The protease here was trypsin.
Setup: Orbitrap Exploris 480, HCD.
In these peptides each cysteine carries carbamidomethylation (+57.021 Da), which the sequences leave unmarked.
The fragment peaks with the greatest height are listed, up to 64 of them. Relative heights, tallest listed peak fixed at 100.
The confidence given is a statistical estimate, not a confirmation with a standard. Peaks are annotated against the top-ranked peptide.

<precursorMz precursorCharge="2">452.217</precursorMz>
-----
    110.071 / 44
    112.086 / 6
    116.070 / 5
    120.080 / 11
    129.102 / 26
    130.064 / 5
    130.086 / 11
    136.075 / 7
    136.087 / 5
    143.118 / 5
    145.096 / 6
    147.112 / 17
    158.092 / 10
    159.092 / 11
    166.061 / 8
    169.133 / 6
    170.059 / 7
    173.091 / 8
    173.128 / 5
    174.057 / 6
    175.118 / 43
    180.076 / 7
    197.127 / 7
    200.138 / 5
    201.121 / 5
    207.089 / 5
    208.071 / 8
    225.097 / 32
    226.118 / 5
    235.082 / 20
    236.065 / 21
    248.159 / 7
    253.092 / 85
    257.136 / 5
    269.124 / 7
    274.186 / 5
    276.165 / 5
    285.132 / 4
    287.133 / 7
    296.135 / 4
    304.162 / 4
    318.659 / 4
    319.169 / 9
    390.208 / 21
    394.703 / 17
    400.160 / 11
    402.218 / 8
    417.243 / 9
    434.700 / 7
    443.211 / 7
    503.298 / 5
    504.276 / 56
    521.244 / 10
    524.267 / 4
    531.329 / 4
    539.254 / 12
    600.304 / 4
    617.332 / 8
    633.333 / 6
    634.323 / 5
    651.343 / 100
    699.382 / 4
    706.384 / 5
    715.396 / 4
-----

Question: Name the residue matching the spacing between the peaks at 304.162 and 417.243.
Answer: They sit 113.081 apart, and that matches leucine or isoleucine (L/I) (residue mass 113.084).

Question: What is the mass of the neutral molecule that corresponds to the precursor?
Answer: Multiplying (m/z − 1.00728) by 2 gives a neutral mass of 902.419 Da.

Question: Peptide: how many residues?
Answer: Number of residues: 7.

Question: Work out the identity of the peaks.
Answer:
175.118 y1 +R
304.162 y2 +E
417.243 y3 +I
504.276 y4 +S
651.343 y5 +F
394.703 y6^2 +H
253.092 b2 +DH
400.160 b3 +F
158.092 y1-NH3
287.133 y2-NH3
633.333 y5-H2O
235.082 b2-H2O
225.097 a2
443.211 parent-H2O^2
173.128 int. SI-CO
201.121 int. SI
257.136 int. HF-CO
285.132 int. HF
110.071 immonium H
112.086 immonium R-NH3
120.080 immonium F

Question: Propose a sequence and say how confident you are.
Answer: DHFSIER 99%

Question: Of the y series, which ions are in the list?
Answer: y1, y2, y3, y4, y5 and y6.

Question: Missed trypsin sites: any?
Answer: Missed sites: 0.